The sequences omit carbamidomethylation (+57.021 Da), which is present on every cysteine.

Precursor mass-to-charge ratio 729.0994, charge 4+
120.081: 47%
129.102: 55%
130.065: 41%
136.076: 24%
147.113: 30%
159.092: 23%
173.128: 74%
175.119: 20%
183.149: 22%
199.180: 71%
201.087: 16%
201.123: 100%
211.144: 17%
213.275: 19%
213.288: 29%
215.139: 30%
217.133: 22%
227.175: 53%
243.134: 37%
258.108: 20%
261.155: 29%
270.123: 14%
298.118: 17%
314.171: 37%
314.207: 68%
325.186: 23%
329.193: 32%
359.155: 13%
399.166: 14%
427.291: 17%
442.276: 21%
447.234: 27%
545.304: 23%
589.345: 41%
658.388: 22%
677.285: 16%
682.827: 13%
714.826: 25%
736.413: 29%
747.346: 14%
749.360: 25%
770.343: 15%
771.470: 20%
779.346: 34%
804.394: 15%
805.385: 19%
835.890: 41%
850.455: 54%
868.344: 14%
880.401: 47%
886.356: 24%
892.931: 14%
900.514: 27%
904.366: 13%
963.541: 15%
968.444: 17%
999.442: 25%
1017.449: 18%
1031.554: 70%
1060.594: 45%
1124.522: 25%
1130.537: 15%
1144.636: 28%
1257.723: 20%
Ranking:
1. EWTEQETLLLLEALEM[Oxidation]YKDDWNK	0.99
Mods: oxidation on M16
Error: -3.6 ppm
Explained intensity: 30%
Cleavages seen: 12 of 22
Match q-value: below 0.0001
Neutral mass: 2912.368 Da
Residues the ladder does not order: E1-T7, A13-M16
Fragment ions: 129.102 y1-H2O, 136.076 immonium Y, 147.113 y1, 159.092 immonium W, 261.155 y2, 298.118 b2-H2O, 314.171 internal-LEA, 359.155 internal-TEQ, 399.166 b3-H2O, 447.234 y3, 677.285 y5, 682.827 y11-CH4SO^2+, 714.826 y11^2+, 747.346 y12-CH4SO^2+, 770.343 y12-H2O^2+, 779.346 y12^2+, 805.385 y6, 835.890 y13^2+, 886.356 b7-H2O, 904.366 b7, 968.444 y7, 999.442 b8-H2O, 1017.449 b8, 1130.537 b9
Probably co-isolated: TVLIMELINNVAK, 2+, precursor 729.42. Ions: 201.123 b2, 314.207 b3, 427.291 b4, 545.304 y5, 658.388 y6, 771.470 y7, 900.514 y8, 1031.554 y9, 1144.636 y10, 1257.723 y11

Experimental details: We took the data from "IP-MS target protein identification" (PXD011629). Sample conditions: material: SDS-PAGE gel band of immunoprecipitate; treatment: immunoprecipitation with monoclonal antibody; extract: antibody pull-down, in-gel digest. Digested with trypsin. Frag. method: HCD.